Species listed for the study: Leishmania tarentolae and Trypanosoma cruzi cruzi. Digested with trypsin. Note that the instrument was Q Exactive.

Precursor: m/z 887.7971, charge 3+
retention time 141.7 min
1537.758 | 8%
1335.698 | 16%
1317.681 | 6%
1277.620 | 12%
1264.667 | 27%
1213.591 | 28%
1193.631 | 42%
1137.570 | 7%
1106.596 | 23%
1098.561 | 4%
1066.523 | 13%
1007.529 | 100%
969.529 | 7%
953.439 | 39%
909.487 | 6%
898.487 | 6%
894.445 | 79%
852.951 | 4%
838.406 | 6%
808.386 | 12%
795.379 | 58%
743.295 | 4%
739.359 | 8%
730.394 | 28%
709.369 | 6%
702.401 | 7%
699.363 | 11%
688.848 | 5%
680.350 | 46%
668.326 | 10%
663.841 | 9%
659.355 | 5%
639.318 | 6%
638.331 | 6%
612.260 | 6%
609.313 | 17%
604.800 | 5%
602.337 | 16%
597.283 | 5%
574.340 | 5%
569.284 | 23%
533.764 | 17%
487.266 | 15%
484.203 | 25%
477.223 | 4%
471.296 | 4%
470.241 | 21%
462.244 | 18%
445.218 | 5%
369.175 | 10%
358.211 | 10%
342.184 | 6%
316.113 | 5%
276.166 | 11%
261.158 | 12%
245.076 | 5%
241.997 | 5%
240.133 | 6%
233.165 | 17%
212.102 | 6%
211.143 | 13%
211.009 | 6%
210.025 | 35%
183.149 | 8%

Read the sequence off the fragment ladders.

The precursor m/z of 887.7971 at charge 3+ translates to a neutral mass of 2660.369 Da.

The y series is read from the C-terminus and starts from water plus a proton (19.018):
y2 276.166: +257.148 = possibly E + K, or R + T (order not shown)
y3 462.244: +186.078 = W
y4 609.313: +147.069 = F
y5 680.350: +71.037 = A
y6 795.379: +115.029 = D
y7 894.445: +99.066 = V
y8 1007.529: +113.084 = L/I
y9 1106.596: +99.067 = V
y10 1193.631: +87.035 = S
y11 1264.667: +71.036 = A
y12 1335.698: +71.031 = A
From the final y ion to the whole peptide (MH+): 1325.68 = an open gap

The b series is read from the N-terminus and starts from a proton (1.007):
b2 261.158: +260.151 = possibly F + L/I (order not shown)
b3 358.211: +97.053 = P
b4 471.296: +113.085 = L/I
b5 602.337: +131.041 = M
b6 659.355: +57.018 = G
b7 730.394: +71.039 = A
b9 898.487: +168.093 = possibly A + P (order not shown)
b10 969.529: +71.042 = A
b11 1098.561: +129.032 = E
b12 1213.591: +115.030 = D

b 1213.591 plus y 1335.698 differs from the neutral mass plus two protons by 113.10 = L/I

Partial sequence: [260.151]PLMGA[168.093]AEDLAASVLVDAFW[257.148]. I and L are not distinguished.

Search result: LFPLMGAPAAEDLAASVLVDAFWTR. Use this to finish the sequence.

- LF: calculated 260.152, observed 260.151
- PA: calculated 168.090, observed 168.093
- TR: calculated 257.149, observed 257.148
The whole peptide comes to 2660.367 Da, against 2660.369 measured.

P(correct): 99%
Labelled peaks:
183.15  int(PL-CO)
211.14  int(PL)
233.17  a2
240.13  int(APA)
245.08  int(ED)
261.16  b2
276.17  y2
316.11  int(AED)
342.18  int(PLM)
358.21  b3
369.18  int(PAAE)
445.22  y3-NH3
462.24  y3
470.24  int(PLMGA)
471.30  b4
484.20  int(PAAED)
574.34  a5
597.28  int(PAAEDL)
602.34  b5
609.31  y4
659.36  b6
680.35  y5
702.40  a7
730.39  b7
795.38  y6
894.45  y7
898.49  b9
969.53  b10
1007.53  y8
1098.56  b11
1106.60  y9
1193.63  y10
1213.59  b12
1264.67  y11
1317.68  y12-H2O
1335.70  y12
1537.76  b16-H2O